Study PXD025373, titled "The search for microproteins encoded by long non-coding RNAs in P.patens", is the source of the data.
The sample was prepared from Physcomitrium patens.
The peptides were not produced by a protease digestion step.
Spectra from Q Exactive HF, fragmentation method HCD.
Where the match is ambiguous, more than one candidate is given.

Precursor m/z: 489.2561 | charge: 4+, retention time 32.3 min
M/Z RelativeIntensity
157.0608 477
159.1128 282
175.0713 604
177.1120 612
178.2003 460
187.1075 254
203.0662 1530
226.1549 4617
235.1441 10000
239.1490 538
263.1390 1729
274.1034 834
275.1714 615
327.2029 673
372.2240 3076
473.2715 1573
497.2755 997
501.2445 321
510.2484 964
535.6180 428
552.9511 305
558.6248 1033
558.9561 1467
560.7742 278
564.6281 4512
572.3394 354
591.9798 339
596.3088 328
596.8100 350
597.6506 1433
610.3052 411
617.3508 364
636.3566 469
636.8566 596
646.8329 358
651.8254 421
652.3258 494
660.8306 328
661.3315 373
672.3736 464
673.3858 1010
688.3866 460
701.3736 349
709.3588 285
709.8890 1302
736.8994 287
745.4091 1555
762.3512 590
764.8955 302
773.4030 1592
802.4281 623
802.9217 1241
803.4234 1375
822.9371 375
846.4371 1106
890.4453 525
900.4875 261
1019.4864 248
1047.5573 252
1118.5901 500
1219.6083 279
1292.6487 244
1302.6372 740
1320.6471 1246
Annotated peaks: y2 +KQ = 275.1714, y3 +P = 372.2240, y4 +T = 473.2715, y5 +V = 572.3394, y6 +T = 673.3858, y7 +E = 802.4281, y11^2 = 636.3566, y12^2 +F = 709.8890, y13^2 +A = 745.4091, y13^3 = 497.2755, y14^2 +D = 802.9217, y14^3 = 535.6180, y15^2 +S = 846.4371, y15^3 = 564.6281, y16^3 +V = 597.6506, b2 +YV = 263.1390, y12-NH3^2 = 701.3736, y13-NH3^2 = 736.8994, a2 = 235.1441, internal VS-CO = 159.1128, internal SD-CO = 175.0713, internal VS = 187.1075, internal SD = 203.0662, internal PK = 226.1549, internal SDA = 274.1034, internal TPK = 327.2029, y11^2 isotope = 636.8566, y14^2 isotope = 803.4234
Candidates:
#1 YVSDAFNRAKETVTPKQ, 99%
PTMs: none; Elemental formula: C86H136N24O28; Calculated monoisotopic mass: 1952.9956 Da; Error: -0.2 ppm; Intensity explained: 70%; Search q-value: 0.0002; Protein: Uncharacterized protein (LOC112289950, A9SU25); Protein positions: 174-190; Protein's organism: Physcomitrium patens; Neutral mass: 1952.995 Da